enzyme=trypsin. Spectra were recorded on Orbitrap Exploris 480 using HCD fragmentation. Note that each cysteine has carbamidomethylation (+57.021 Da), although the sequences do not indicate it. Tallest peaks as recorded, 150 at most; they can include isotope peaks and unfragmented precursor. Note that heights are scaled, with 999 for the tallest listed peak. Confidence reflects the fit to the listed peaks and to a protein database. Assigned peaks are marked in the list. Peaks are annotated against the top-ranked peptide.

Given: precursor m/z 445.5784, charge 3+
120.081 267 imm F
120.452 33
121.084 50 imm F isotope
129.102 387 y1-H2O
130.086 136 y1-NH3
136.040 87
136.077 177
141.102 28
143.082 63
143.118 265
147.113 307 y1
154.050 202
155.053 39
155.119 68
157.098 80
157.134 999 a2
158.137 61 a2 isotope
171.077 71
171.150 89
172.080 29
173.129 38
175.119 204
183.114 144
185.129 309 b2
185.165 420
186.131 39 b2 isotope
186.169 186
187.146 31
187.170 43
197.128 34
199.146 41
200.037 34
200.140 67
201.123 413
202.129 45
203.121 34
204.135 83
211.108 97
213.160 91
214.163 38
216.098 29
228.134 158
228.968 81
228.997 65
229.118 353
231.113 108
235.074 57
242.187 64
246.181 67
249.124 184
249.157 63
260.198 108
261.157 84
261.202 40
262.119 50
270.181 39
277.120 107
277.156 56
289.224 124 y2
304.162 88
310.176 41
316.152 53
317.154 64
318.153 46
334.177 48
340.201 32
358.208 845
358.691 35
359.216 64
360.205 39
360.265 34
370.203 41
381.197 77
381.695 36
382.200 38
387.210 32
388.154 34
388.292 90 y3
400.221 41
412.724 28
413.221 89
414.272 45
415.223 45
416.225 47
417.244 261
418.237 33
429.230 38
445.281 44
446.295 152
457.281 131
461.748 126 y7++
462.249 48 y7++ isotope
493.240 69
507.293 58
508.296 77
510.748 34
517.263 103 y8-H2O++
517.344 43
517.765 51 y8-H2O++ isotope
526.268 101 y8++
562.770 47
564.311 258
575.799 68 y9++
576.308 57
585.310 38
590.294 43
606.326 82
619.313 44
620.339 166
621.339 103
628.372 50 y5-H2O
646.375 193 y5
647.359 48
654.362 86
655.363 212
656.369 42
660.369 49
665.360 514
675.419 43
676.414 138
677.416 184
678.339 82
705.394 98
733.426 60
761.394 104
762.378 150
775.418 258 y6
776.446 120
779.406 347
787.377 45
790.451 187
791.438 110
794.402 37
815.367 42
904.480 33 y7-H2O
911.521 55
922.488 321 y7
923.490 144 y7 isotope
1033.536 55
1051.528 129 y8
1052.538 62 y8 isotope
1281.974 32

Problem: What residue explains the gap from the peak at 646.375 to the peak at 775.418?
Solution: The spacing of 129.043 matches glutamate (E), whose residue mass is 129.043.

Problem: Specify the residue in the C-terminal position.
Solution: Residue: lysine (K).

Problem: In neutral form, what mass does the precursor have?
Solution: (m/z − 1.00728) × 3 = 1333.713 Da.

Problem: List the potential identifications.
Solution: AIVEFEEEVK[+14.0157]K - probable, 90%

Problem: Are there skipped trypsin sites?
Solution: Missed sites: 0.